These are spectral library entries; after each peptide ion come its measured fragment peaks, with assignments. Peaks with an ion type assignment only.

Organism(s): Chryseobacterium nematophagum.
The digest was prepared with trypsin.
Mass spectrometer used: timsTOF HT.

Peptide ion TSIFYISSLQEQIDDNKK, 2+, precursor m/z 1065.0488
1) MZ=2129.081|INT=999 = parent
2) MZ=1827.924|INT=40 = y15
3) MZ=1680.846|INT=22 = y14
4) MZ=1517.783|INT=21 = y13
5) MZ=1404.693|INT=32 = y12
6) MZ=1317.660|INT=19 = y11
7) MZ=1230.625|INT=11 = y10
8) MZ=1117.546|INT=26 = y9
9) MZ=1056.044|INT=12 = parent-H2O++
10) MZ=989.500|INT=12 = y8
11) MZ=881.450|INT=14 = b8-H2O
12) MZ=860.460|INT=19 = y7
13) MZ=794.404|INT=12 = b7-H2O
14) MZ=732.386|INT=19 = y6
15) MZ=725.382|INT=21 = b6
16) MZ=707.374|INT=13 = b6-H2O
17) MZ=619.301|INT=30 = y5
18) MZ=612.305|INT=32 = b5
19) MZ=594.295|INT=27 = b5-H2O
20) MZ=504.281|INT=18 = y4
21) MZ=449.242|INT=23 = b4
22) MZ=424.227|INT=13 = internal IFY
23) MZ=389.251|INT=14 = y3
24) MZ=284.159|INT=14 = b3-H2O
Match confidence: 99%

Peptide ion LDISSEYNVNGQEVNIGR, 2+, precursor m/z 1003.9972
1) MZ=2006.985|INT=999 = parent
2) MZ=1778.872|INT=33 = y16
3) MZ=1761.821|INT=24 = y16-NH3
4) MZ=1665.790|INT=54 = y15
5) MZ=1578.771|INT=36 = y14
6) MZ=1491.714|INT=22 = y13
7) MZ=1362.676|INT=77 = y12
8) MZ=1199.617|INT=53 = y11
9) MZ=1135.535|INT=35 = b10
10) MZ=1085.570|INT=81 = y10
11) MZ=1021.486|INT=100 = b9
12) MZ=986.504|INT=266 = y9
13) MZ=922.412|INT=38 = b8
14) MZ=904.399|INT=32 = b8-H2O
15) MZ=881.437|INT=21 = y16-NH3++
16) MZ=872.458|INT=125 = y8
17) MZ=808.371|INT=52 = b7
18) MZ=687.373|INT=68 = y6
19) MZ=645.305|INT=21 = b6
20) MZ=627.300|INT=59 = b6-H2O
21) MZ=558.337|INT=40 = y5
22) MZ=459.270|INT=185 = y4
23) MZ=429.240|INT=48 = b4
24) MZ=345.227|INT=33 = y3
Match confidence: 99%